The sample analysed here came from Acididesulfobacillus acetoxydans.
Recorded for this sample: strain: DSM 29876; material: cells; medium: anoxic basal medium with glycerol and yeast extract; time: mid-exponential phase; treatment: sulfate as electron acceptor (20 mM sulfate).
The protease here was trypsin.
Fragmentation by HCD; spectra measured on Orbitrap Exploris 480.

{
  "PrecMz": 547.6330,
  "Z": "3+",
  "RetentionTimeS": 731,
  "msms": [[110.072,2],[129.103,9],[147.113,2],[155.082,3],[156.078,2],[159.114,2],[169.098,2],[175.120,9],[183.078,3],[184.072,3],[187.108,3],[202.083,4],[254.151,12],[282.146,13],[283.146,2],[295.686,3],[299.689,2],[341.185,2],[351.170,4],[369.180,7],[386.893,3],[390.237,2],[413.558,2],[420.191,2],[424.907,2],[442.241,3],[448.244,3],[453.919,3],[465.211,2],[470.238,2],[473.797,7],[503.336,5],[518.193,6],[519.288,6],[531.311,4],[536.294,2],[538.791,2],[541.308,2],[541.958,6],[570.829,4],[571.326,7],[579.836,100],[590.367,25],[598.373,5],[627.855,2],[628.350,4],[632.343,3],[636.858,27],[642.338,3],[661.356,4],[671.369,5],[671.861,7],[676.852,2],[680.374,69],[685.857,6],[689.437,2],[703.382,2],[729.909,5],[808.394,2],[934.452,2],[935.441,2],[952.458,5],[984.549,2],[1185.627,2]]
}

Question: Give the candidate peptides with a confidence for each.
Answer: [Gln->pyro-Glu]-QAVSNPDRTVSSIKR
Reliability: 99%

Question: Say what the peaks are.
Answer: 579.836 = y10++, 680.374 = y12++, 636.858 = y11++, 590.367 = y5+, 282.146 = b3+, 254.151 = a3+, 175.120 = y1+, 473.797 = y8++, 571.326 = y10-NH3++, 671.861 = y12-NH3++, 369.180 = b4+, 541.958 = parent-NH3+++, 729.909 = y13++, 952.458 = b9+, 503.336 = y4+, 671.369 = y12-H2O++, 202.083 = internal SN, 570.829 = y10-H2O++, 628.350 = y11-NH3++, 531.311 = y9++, 351.170 = b4-H2O+, 184.072 = internal SN-H2O, 183.078 = b2+, 295.686 = y5++, 155.082 = a2+, 453.919 = y12+++, 187.108 = internal VS, 689.437 = y6+, 934.452 = b9-H2O+, 159.114 = internal VS-CO, 470.238 = internal PDRT, 341.185 = a4+, 169.098 = internal VS-H2O, 465.211 = b5-H2O+, 627.855 = y11-H2O++